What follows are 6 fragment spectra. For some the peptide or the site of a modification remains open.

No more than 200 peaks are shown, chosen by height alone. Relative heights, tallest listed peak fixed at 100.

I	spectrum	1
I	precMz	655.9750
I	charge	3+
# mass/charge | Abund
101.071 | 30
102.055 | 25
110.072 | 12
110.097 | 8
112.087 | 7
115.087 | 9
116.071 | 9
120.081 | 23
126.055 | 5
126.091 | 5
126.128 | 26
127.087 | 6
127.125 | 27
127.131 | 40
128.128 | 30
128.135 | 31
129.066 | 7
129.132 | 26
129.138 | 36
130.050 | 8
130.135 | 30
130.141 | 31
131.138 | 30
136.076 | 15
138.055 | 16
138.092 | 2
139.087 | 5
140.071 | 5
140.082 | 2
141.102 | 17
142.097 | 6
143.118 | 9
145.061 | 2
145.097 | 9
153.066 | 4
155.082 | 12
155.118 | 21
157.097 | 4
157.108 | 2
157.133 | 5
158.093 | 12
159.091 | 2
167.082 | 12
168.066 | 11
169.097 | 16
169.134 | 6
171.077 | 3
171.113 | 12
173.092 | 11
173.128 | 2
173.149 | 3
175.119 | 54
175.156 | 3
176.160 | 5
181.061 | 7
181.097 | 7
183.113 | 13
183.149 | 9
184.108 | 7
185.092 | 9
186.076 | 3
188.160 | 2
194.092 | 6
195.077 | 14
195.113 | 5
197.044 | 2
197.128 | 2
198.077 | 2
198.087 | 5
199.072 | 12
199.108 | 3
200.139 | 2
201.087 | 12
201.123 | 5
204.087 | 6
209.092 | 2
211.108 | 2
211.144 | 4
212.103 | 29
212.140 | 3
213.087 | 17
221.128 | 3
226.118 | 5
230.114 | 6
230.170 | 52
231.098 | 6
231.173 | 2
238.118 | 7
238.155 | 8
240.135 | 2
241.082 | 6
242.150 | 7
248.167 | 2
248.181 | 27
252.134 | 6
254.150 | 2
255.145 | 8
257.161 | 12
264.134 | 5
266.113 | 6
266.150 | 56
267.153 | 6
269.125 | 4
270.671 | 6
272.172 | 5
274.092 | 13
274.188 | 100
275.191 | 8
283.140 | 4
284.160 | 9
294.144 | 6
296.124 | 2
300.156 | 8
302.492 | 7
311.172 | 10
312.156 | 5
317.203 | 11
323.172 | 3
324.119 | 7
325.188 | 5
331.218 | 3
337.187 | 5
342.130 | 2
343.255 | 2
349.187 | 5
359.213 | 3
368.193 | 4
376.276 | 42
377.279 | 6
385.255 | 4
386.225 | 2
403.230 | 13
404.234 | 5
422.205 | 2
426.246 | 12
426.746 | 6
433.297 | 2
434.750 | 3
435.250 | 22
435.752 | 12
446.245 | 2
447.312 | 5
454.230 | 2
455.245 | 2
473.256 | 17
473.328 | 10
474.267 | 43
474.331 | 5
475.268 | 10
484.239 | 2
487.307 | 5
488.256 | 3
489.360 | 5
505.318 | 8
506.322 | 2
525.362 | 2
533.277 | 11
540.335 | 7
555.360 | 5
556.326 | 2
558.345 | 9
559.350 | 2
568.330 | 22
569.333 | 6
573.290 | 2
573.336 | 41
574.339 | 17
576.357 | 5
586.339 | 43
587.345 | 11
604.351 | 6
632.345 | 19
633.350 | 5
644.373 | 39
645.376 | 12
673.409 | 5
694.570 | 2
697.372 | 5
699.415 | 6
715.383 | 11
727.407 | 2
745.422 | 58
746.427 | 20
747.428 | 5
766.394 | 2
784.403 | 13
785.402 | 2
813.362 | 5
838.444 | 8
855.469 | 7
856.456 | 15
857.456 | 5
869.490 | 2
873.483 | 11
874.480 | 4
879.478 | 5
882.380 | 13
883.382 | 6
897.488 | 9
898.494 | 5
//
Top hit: (+229.16)-SSS(+79.97)LES(+79.97)LQTAVAEVR, probability 70% / (+229.16)-SS(+79.97)SLES(+79.97)LQTAVAEVR, probability 30%
Peak annotations, taking the likeliest candidate: 101.07 -> immonium Q, 102.06 -> immonium E, 112.09 -> immonium R-NH3, 126.13 -> reporter, 127.13 -> reporter, 127.13 -> reporter, 128.13 -> reporter, 128.14 -> reporter, 129.13 -> reporter, 129.14 -> reporter, 130.14 -> reporter, 130.14 -> reporter, 131.14 -> reporter, 157.11 -> y1-H2O, 158.09 -> y1-NH3, 175.12 -> y1, 230.17 -> whole tag, 231.17 -> whole tag isotope, 242.15 -> internal AVA, 257.16 -> y2-NH3, 274.19 -> y2, 275.19 -> y2 isotope, 300.16 -> internal VAE, 317.20 -> b1, 386.23 -> b2-H2O, 403.23 -> y3, 404.23 -> y3 isotope, 473.26 -> b3-H3PO4, 474.27 -> y4, 475.27 -> y4 isotope, 573.34 -> y5, 574.34 -> y5 isotope, 586.34 -> b4-H3PO4, 587.35 -> b4-H3PO4 isotope, 644.37 -> y6, 645.38 -> y6 isotope, 715.38 -> b5-H3PO4, 727.41 -> y7-H2O, 745.42 -> y7, 746.43 -> y7 isotope, 747.43 -> y7 2nd isotope, 813.36 -> b5, 855.47 -> y8-H2O, 856.46 -> y8-NH3, 857.46 -> y8-NH3 isotope, 873.48 -> y8, 874.48 -> y8 isotope, 882.38 -> b6-H3PO4, 883.38 -> b6-H3PO4 isotope

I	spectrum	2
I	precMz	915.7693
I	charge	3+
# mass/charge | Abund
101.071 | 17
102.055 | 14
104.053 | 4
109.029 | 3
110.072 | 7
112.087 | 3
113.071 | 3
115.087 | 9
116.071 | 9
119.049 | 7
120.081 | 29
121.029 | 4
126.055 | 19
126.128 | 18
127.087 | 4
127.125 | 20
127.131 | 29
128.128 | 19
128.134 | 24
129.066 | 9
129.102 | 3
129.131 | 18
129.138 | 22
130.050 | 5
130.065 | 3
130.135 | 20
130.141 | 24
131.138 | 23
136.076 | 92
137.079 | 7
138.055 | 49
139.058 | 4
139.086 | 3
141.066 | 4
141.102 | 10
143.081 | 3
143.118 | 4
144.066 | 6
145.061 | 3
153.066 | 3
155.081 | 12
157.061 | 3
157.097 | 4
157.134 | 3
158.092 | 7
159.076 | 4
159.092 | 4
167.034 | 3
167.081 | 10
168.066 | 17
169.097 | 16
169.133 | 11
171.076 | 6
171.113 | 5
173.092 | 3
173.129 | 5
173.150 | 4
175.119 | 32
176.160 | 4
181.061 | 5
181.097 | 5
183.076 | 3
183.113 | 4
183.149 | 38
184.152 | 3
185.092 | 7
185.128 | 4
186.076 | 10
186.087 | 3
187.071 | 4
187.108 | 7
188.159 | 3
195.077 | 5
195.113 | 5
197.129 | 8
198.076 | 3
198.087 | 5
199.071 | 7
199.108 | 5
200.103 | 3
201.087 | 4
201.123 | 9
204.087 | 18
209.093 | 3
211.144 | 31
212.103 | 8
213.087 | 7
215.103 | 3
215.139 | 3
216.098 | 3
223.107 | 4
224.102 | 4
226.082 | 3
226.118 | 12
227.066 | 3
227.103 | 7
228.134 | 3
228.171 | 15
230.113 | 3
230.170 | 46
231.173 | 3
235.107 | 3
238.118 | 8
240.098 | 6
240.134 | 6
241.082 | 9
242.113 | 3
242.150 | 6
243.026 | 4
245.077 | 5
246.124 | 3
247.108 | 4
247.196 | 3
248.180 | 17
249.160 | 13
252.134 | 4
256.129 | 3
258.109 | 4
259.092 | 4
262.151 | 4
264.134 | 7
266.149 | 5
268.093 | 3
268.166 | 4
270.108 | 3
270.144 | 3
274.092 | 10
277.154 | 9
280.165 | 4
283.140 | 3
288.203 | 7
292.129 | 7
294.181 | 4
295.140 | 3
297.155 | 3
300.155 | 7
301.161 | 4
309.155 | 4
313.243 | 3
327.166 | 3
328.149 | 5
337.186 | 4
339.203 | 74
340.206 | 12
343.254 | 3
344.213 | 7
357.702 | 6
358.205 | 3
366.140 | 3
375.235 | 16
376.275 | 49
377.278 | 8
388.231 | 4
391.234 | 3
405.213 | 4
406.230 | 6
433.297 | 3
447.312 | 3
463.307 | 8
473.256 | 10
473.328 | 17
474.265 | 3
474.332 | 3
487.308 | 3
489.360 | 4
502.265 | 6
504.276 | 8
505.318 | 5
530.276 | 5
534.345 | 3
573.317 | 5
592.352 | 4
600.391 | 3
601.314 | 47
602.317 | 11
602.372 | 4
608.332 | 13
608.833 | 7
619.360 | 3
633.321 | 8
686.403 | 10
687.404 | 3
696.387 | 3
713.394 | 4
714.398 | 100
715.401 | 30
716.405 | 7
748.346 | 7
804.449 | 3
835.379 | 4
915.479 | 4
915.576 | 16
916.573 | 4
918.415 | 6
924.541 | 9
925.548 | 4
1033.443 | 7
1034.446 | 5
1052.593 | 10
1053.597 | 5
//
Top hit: unknown

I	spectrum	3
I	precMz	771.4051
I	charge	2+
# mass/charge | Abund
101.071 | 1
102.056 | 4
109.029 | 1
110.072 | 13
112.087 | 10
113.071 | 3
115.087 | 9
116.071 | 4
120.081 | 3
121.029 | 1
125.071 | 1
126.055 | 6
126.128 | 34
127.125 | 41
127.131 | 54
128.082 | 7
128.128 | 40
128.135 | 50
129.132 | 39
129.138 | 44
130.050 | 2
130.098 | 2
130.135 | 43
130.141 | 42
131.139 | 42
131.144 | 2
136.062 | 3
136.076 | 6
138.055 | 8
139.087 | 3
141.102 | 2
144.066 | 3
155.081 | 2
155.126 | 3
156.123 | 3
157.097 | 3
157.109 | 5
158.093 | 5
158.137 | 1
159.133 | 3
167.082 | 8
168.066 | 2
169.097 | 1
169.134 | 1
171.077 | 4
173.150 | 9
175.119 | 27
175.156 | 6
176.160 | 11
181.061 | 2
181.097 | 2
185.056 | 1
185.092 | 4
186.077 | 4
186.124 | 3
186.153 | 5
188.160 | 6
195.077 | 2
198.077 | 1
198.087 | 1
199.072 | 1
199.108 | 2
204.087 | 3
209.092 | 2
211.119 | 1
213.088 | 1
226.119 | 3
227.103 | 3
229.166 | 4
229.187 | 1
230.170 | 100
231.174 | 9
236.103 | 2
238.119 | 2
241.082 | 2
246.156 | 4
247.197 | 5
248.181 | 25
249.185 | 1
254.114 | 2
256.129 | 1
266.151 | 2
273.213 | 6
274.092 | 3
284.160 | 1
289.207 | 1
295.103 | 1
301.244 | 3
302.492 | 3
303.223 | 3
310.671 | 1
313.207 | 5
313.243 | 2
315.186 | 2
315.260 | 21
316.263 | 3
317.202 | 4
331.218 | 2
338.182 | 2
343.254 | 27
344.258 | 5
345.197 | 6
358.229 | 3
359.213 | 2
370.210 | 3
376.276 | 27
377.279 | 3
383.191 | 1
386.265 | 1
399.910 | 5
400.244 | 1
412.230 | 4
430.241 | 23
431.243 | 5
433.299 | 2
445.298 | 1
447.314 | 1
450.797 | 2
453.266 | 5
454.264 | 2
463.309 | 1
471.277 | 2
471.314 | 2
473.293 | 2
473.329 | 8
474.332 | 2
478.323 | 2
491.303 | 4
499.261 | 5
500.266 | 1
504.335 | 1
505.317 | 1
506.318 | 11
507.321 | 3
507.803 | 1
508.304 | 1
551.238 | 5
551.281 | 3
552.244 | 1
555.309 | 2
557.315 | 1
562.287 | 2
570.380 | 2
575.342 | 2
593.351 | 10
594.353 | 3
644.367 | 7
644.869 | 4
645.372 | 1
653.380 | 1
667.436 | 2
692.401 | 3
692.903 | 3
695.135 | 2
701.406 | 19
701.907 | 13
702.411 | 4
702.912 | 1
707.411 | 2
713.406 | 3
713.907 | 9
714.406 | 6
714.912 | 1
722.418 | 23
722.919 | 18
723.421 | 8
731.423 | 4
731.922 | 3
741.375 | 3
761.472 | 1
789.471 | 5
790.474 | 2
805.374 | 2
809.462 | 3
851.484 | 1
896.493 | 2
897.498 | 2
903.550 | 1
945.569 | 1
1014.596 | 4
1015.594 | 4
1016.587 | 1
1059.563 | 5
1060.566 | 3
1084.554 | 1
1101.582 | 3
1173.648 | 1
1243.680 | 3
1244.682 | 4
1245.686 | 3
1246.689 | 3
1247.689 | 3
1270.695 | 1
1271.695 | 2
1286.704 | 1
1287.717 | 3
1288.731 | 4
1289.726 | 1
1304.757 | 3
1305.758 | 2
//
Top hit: (+229.16)-IYSPVRS(+79.97)PSAR, probability 99%
Modified residues: a TMT 6/10/11-plex tag on the N-terminus and phosphorylation on S7
Precursor error: -0.6 ppm
Bonds covered: 8 of 10
Order not shown by the fragments: P4-V5, P8-S9
Peak annotations: 112.09 -> immonium R-NH3, 126.13 -> reporter, 127.13 -> reporter, 127.13 -> reporter, 128.13 -> reporter, 128.14 -> reporter, 129.13 -> reporter, 129.14 -> reporter, 130.14 -> reporter, 130.14 -> reporter, 131.14 -> reporter, 131.14 -> reporter, 136.08 -> immonium Y, 157.11 -> y1-H2O, 158.09 -> y1-NH3, 175.12 -> y1, 230.17 -> whole tag, 231.17 -> whole tag isotope, 238.12 -> internal PSA-H2O, 246.16 -> y2, 256.13 -> internal PSA, 266.15 -> internal SPV-H2O, 284.16 -> internal SPV, 315.26 -> a1, 316.26 -> a1 isotope, 343.25 -> b1, 344.26 -> b1 isotope, 412.23 -> y4-H2O, 430.24 -> y4, 431.24 -> y4 isotope, 473.29 -> b6^2+, 478.32 -> a2, 499.26 -> y5-H3PO4, 500.27 -> y5-H3PO4 isotope, 506.32 -> b2, 507.32 -> b2 isotope, 507.80 -> b7-H3PO4^2+, 508.30 -> b7-H3PO4^2+ isotope, 575.34 -> b3-H2O, 593.35 -> b3, 594.35 -> b3 isotope, 722.42 -> prec-H3PO4^2+, 722.92 -> prec-H3PO4^2+ isotope, 723.42 -> prec-H3PO4^2+ 2nd isotope, 761.47 -> a5, 789.47 -> b5, 790.47 -> b5 isotope, 851.48 -> y8-H3PO4, 945.57 -> b6, 1014.60 -> b7-H3PO4, 1015.59 -> b7-H3PO4 isotope, 1016.59 -> b7-H3PO4 2nd isotope, 1101.58 -> y10-H3PO4

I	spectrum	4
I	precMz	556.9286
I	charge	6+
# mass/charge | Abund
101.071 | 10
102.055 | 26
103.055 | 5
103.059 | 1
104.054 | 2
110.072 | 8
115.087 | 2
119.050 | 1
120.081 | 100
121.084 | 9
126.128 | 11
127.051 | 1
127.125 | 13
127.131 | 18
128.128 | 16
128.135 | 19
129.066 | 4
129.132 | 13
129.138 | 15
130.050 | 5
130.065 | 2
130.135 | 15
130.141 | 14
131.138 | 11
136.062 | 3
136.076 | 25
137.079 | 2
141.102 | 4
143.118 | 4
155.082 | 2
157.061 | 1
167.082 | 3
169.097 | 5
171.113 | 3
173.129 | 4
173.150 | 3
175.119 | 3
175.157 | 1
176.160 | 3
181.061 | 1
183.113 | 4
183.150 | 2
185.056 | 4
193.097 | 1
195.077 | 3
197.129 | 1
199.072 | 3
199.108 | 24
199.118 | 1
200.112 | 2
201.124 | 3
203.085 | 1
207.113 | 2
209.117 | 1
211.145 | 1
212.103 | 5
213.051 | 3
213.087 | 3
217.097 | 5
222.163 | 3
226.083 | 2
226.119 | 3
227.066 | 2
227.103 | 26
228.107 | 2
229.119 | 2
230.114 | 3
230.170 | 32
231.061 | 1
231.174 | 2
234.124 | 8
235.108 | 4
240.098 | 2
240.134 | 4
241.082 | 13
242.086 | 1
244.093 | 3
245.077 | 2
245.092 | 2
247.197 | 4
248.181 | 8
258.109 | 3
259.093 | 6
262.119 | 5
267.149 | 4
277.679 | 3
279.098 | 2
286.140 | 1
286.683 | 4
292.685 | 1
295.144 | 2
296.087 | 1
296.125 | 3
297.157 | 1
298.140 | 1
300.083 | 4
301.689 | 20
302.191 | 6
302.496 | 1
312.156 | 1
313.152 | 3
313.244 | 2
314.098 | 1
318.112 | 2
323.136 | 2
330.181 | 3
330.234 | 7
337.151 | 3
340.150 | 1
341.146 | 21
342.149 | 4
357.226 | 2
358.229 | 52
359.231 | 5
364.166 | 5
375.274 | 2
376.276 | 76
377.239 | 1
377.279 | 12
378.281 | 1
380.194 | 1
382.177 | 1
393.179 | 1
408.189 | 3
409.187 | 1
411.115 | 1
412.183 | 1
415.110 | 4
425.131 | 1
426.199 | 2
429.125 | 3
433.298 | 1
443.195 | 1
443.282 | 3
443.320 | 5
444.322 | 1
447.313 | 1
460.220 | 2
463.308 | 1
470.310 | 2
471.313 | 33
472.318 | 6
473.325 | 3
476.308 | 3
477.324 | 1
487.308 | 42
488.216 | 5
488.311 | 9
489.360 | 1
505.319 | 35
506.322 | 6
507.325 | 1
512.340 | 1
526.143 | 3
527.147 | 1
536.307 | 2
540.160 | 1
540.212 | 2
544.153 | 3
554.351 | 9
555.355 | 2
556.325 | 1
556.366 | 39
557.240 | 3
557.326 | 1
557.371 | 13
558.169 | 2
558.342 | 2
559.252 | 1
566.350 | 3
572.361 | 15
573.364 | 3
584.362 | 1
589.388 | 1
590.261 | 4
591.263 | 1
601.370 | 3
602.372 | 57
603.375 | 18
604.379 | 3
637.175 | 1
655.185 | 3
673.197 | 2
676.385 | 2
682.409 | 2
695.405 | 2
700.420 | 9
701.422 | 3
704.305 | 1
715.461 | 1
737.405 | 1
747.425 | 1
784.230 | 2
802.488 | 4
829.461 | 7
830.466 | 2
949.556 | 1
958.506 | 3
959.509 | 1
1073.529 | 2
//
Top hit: not identified

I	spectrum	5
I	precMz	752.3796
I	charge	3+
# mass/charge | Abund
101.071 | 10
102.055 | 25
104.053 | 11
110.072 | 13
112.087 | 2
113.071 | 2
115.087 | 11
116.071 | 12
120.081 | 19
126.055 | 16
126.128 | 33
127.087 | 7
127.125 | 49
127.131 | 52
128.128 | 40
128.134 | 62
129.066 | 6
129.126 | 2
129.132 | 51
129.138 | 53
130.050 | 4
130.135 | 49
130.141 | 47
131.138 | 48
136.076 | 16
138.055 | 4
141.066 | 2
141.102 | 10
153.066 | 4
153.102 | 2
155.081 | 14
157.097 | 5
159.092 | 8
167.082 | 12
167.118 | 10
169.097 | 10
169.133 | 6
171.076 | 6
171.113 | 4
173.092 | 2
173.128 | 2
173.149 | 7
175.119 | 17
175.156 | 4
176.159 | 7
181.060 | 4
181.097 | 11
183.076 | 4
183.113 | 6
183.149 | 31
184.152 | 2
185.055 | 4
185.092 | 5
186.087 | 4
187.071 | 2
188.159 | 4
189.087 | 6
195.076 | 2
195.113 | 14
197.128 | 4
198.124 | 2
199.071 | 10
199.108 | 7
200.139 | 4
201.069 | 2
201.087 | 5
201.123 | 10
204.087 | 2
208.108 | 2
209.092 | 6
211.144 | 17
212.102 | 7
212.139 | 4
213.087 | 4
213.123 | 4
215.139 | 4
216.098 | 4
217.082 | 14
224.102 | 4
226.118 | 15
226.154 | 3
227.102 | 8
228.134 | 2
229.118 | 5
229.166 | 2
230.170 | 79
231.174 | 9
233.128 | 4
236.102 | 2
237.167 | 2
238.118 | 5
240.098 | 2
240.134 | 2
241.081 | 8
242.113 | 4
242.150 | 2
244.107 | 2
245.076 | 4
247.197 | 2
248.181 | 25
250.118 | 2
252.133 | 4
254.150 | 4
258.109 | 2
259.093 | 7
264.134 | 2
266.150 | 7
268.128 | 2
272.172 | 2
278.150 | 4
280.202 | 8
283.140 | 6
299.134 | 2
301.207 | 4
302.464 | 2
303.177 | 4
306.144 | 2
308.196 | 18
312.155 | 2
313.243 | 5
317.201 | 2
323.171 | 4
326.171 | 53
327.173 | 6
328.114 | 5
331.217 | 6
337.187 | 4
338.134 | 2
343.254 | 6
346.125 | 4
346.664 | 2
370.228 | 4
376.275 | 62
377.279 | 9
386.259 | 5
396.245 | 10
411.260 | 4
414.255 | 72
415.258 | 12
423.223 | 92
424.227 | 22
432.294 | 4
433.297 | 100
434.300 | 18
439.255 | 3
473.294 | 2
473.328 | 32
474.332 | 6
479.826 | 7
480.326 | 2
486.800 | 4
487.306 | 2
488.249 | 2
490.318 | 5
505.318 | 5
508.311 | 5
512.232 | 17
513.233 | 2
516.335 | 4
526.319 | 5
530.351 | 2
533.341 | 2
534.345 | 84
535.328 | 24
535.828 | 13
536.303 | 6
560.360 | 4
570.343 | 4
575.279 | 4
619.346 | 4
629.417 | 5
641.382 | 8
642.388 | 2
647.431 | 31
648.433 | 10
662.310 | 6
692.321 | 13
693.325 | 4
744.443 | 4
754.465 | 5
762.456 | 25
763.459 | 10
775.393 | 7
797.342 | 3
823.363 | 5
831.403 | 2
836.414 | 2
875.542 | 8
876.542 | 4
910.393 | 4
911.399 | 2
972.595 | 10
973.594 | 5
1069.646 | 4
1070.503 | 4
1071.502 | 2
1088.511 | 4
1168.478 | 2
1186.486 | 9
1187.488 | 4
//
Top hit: (+229.16)-TT(+79.97)PTMSEEPPLDLTGK(+229.16), probability 98%
Modified residues: a TMT 6/10/11-plex tag on the N-terminus, phosphorylation on T2 and a TMT 6/10/11-plex tag on K16
Precursor error: -1.8 ppm
Bonds covered: 10 of 15
Order not shown by the fragments: P3-E8
Peak annotations: 102.06 -> immonium E, 104.05 -> immonium M, 126.13 -> reporter, 127.13 -> reporter, 127.13 -> reporter, 128.13 -> reporter, 128.13 -> reporter, 129.13 -> reporter, 129.13 -> reporter, 129.14 -> reporter, 130.14 -> reporter, 130.14 -> reporter, 131.14 -> reporter, 230.17 -> whole tag, 231.17 -> whole tag isotope, 308.20 -> internal PPL, 326.17 -> internal PLD, 327.17 -> internal PLD isotope, 328.11 -> internal SEE-H2O, 331.22 -> b1, 346.13 -> internal SEE, 376.28 -> y1, 377.28 -> y1 isotope, 414.26 -> b2-H3PO4, 415.26 -> b2-H3PO4 isotope, 423.22 -> internal PPLD, 424.23 -> internal PPLD isotope, 433.30 -> y2, 434.30 -> y2 isotope, 439.26 -> internal PLDL, 486.80 -> y7^2+, 487.31 -> y7^2+ isotope, 512.23 -> b2, 513.23 -> b2 isotope, 516.34 -> y3-H2O, 526.32 -> y8-H2O^2+, 534.35 -> y3, 535.33 -> y8^2+, 535.83 -> y8^2+ isotope, 536.30 -> internal PPLDL, 629.42 -> y4-H2O, 647.43 -> y4, 648.43 -> y4 isotope, 692.32 -> b4-H2O, 693.33 -> b4-H2O isotope, 744.44 -> y5-H2O, 762.46 -> y5, 763.46 -> y5 isotope, 823.36 -> b5-H2O, 875.54 -> y6, 876.54 -> y6 isotope, 910.39 -> b6-H2O, 911.40 -> b6-H2O isotope, 972.60 -> y7, 973.59 -> y7 isotope, 1069.65 -> y8, 1088.51 -> b8-H3PO4, 1168.48 -> b8-H2O, 1186.49 -> b8, 1187.49 -> b8 isotope

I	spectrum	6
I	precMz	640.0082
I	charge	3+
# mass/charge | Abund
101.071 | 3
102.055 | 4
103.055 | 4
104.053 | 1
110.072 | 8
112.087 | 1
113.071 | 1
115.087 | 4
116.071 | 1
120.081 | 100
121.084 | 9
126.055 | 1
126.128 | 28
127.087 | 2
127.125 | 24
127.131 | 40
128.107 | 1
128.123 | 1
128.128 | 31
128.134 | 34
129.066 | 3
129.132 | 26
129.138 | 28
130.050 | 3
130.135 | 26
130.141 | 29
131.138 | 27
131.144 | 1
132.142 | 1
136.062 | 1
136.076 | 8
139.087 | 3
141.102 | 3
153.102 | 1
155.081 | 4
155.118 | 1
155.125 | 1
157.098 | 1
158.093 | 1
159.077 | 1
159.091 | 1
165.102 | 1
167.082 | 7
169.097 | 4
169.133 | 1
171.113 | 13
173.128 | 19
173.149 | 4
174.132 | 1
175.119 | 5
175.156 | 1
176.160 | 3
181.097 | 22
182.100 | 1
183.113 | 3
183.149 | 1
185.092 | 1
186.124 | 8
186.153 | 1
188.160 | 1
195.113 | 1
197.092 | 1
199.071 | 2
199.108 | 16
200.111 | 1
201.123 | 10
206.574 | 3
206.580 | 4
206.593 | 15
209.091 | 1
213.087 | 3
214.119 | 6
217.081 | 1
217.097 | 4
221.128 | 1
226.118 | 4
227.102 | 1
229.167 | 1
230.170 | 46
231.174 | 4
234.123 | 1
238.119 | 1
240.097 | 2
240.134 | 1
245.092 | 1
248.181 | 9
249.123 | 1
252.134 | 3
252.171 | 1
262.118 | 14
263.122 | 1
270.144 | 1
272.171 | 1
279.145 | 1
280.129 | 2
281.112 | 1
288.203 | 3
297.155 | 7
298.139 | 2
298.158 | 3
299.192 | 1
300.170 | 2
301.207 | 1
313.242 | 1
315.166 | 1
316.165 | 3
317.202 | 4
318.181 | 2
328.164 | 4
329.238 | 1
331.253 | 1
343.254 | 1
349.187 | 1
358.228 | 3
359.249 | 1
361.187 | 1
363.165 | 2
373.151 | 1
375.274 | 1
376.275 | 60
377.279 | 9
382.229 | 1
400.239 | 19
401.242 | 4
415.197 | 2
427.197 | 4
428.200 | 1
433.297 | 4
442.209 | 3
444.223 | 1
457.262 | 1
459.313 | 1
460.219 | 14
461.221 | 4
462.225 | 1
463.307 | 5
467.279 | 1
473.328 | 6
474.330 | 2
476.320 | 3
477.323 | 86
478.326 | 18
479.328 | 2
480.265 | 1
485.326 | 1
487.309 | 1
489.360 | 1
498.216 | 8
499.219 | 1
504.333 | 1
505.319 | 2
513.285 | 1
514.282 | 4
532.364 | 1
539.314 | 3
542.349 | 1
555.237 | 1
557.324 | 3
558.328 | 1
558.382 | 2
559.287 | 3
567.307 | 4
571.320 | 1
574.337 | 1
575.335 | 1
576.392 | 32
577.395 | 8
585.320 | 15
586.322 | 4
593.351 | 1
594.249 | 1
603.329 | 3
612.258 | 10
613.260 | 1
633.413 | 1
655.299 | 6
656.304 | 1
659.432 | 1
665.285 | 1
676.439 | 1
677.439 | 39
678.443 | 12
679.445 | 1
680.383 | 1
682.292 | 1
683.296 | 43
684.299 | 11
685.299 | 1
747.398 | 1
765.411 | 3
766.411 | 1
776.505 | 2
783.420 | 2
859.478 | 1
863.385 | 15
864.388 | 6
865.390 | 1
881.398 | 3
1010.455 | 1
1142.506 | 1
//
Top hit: (+229.16)-ST(+79.97)GGAPTFNVTVTK(+229.16), probability 95% / (+229.16)-S(+79.97)TGGAPTFNVTVTK(+229.16), probability 5%
Modified residues: a TMT 6/10/11-plex tag on the N-terminus, phosphorylation on T2 and a TMT 6/10/11-plex tag on K14
Precursor error: +0.7 ppm
Bonds covered: 11 of 13
Order not shown by the fragments: P6-T7, F8-N9
Peak annotations, taking the likeliest candidate: 101.07 -> internal GA-CO, 120.08 -> immonium F, 121.08 -> immonium F isotope, 126.13 -> reporter, 127.13 -> reporter, 127.13 -> reporter, 128.12 -> reporter, 128.13 -> reporter, 128.13 -> reporter, 129.07 -> internal GA, 129.13 -> reporter, 129.14 -> reporter, 130.14 -> reporter, 130.14 -> reporter, 131.14 -> reporter, 131.14 -> reporter, 132.14 -> reporter isotope, 141.10 -> internal AP-CO, 169.10 -> internal AP, 171.11 -> internal PT-CO, 173.13 -> internal VT-CO, 174.13 -> internal VT-CO isotope, 181.10 -> internal PT-H2O, 182.10 -> internal PT-H2O isotope, 183.11 -> internal VT-H2O, 186.12 -> internal NV-CO, 199.11 -> internal PT, 200.11 -> internal PT isotope, 201.12 -> internal VT, 214.12 -> internal NV, 221.13 -> internal TF-CO, 226.12 -> internal GAP, 230.17 -> whole tag, 231.17 -> whole tag isotope, 234.12 -> internal FN-CO, 249.12 -> internal TF, 252.13 -> internal APT-H2O, 262.12 -> internal FN, 263.12 -> internal FN isotope, 270.14 -> internal APT, 297.16 -> internal NVT-H2O, 298.16 -> internal NVT-H2O isotope, 315.17 -> internal NVT, 317.20 -> b1, 359.25 -> y1-NH3, 361.19 -> internal FNV, 363.17 -> internal TFN, 376.28 -> y1, 377.28 -> y1 isotope, 400.24 -> b2-H3PO4, 401.24 -> internal VTVT, 457.26 -> b3-H3PO4, 459.31 -> y2-H2O, 460.22 -> internal PTFN, 461.22 -> internal PTFN isotope, 462.23 -> internal PTFN 2nd isotope, 477.32 -> y2, 478.33 -> y2 isotope, 479.33 -> y2 2nd isotope, 498.22 -> b2, 499.22 -> b2 isotope, 514.28 -> b4-H3PO4, 555.24 -> b3, 558.38 -> y3-H2O, 559.29 -> internal PTFNV, 576.39 -> y3, 577.40 -> y3 isotope, 585.32 -> b5-H3PO4, 586.32 -> b5-H3PO4 isotope, 594.25 -> b4-H2O, 612.26 -> b4, 613.26 -> b4 isotope, 655.30 -> a5, 656.30 -> a5 isotope, 659.43 -> y4-H2O, 665.29 -> b5-H2O, 677.44 -> y4, 678.44 -> y4 isotope, 679.45 -> y4 2nd isotope, 683.30 -> b5, 684.30 -> b5 isotope, 685.30 -> b5 2nd isotope, 776.51 -> y5, 783.42 -> b7-H3PO4, 863.39 -> b7-H2O, 864.39 -> b7-H2O isotope, 865.39 -> b7-H2O 2nd isotope, 881.40 -> b7, 1010.46 -> b8-H2O, 1142.51 -> b9

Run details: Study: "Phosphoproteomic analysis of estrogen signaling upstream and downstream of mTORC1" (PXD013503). The sample was sourced from Homo sapiens. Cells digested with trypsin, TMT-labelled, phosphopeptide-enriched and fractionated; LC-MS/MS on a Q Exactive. Run on Q Exactive.